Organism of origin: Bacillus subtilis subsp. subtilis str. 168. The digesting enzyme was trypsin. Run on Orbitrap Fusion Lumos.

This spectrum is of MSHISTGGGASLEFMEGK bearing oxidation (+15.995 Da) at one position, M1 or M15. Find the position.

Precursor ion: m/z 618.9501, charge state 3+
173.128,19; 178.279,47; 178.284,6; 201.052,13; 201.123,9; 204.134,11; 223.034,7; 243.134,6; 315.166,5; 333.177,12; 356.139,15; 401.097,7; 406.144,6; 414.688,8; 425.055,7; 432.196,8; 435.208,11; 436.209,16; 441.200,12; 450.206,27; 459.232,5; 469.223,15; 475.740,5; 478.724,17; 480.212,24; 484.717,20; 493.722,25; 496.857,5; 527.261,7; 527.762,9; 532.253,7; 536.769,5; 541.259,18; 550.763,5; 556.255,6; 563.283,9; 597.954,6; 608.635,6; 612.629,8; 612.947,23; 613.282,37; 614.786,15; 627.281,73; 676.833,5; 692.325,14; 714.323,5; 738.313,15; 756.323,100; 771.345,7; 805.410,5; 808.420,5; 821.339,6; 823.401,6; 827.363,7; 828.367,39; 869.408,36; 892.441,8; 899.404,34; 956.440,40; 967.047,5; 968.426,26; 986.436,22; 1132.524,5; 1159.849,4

Answer: M15 (MSHISTGGGASLEFM[Oxidation]EGK). Supporting ion data: y5 at 627.281, y6 at 756.323 and y8 at 956.440. Fit: M15, not M1.

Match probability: 99%
Annotation: {"int(IS-28)": 173.128, "int(IS)": 201.123, "y2": 204.134, "int(LE)": 243.134, "y3-18": 315.166, "y3": 333.177, "b3": 356.139, "b9^2": 414.688, "y7^2": 435.208, "b10-18^2": 441.200, "b10^2": 450.206, "b4": 469.223, "y8^2": 478.724, "y4": 480.212, "b11-18^2": 484.717, "b11^2": 493.722, "b12-18^2": 541.259, "b5": 556.255, "y5-64": 563.283, "precursor-18^3": 612.947, "precursor-18^3+i": 613.282, "b13^2": 614.786, "y5": 627.281, "y6-64": 692.325, "b7": 714.323, "y6-18": 738.313, "y6": 756.323, "b8": 771.345, "y7-64": 805.410, "b9": 828.367, "y7": 869.408, "y8-64": 892.441, "b10": 899.404, "y8": 956.440, "b11-18": 968.426, "b11": 986.436}